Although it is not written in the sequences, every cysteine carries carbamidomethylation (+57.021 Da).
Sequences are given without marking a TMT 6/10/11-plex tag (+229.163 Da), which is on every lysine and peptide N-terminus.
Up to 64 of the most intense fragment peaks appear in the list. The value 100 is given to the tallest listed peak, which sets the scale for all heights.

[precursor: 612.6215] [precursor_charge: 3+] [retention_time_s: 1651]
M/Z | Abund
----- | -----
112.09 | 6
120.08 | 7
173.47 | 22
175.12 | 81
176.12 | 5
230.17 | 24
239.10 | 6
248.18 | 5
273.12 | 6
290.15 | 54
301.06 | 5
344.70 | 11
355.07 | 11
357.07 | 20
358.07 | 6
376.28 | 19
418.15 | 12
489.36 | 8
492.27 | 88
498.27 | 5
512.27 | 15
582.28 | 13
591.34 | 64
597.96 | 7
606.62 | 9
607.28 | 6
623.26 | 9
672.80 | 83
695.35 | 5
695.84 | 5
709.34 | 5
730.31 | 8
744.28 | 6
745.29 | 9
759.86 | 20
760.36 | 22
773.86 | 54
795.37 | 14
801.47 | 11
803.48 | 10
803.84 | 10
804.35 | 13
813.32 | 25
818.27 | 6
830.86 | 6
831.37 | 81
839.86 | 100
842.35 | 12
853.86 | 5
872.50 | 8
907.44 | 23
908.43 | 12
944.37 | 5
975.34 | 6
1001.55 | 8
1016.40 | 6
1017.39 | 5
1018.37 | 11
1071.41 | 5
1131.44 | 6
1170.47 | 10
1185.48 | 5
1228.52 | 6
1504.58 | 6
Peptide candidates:
  FDVPLAEACYEDR + a sodium ion in place of a proton (+21.982 Da) (site open) [probable]
Protein's organism: Chlamydomonas reinhardtii
Observed mass: 1834.843 Da
Peak identities: immonium R-NH3 112.09, immonium F 120.08, y1 175.12, y1 M+1 176.12, intact tag 230.17, y2-NH3 273.12, y2 290.15, b2 492.27, b3 591.34, precursor-H2O+++ 606.62, y10++ 623.26, y11++ 672.80, y12++ 730.31, b5 801.47, y6 813.32, b6 872.50, y9-NH3 1131.44

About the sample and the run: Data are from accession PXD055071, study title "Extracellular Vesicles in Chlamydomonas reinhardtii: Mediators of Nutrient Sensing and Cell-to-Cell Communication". This one is from Chlamydomonas reinhardtii. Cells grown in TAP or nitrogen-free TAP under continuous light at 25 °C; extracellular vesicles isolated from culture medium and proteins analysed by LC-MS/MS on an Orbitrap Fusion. enzyme=trypsin. Tandem mass spectra were obtained on Orbitrap Fusion by means of HCD fragmentation.